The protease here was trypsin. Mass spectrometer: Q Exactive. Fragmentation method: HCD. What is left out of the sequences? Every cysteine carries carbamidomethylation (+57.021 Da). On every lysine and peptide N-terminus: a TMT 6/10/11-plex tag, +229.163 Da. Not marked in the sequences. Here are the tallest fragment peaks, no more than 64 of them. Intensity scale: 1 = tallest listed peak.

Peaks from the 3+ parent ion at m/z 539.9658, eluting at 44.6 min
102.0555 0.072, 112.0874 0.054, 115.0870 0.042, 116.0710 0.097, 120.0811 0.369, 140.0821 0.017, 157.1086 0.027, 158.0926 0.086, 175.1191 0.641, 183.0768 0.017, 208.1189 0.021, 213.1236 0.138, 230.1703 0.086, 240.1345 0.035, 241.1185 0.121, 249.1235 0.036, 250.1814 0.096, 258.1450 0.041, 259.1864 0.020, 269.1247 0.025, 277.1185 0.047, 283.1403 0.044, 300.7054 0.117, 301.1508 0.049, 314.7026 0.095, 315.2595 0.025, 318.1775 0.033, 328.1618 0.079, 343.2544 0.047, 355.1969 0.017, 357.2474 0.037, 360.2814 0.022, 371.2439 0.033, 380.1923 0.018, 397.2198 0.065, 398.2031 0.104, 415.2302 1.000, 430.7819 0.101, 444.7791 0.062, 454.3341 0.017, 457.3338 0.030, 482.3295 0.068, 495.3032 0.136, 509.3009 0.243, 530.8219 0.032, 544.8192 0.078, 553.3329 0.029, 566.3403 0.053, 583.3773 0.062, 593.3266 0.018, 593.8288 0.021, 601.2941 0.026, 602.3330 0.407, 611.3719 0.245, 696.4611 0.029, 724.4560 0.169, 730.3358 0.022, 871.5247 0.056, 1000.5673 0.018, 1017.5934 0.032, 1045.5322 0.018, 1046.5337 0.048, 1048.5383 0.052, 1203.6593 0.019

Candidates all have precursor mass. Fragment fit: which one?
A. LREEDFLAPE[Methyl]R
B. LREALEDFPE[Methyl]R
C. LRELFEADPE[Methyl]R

Choice C, LRELFEADPE[Methyl]R.

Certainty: strong
Assigned peaks:
102.0555 → imm E
112.0874 → imm R-NH3
120.0811 → imm F
157.1086 → y1-H2O
158.0926 → y1-NH3
175.1191 → y1
208.1189 → y3^2
213.1236 → int(PE[Methyl]-CO)
230.1703 → cleaved tag
241.1185 → int(PE[Methyl])
249.1235 → int(FE-CO)
250.1814 → b2^2
277.1185 → int(FE)
301.1508 → y5^2
314.7026 → b3^2
315.2595 → a1
318.1775 → y2
343.2544 → b1
371.2439 → b4^2
397.2198 → y3-H2O
398.2031 → y3-NH3
415.2302 → y3
444.7791 → b5^2
482.3295 → b2-NH3
509.3009 → b6^2
544.8192 → b7^2
593.3266 → b8-H2O^2
593.8288 → b8-H2O^2 iso1
601.2941 → y5
602.3330 → b8^2
611.3719 → b3-NH3
724.4560 → b4-NH3
730.3358 → y6
871.5247 → b5-NH3
1000.5673 → b6-NH3
1017.5934 → b6
1203.6593 → b8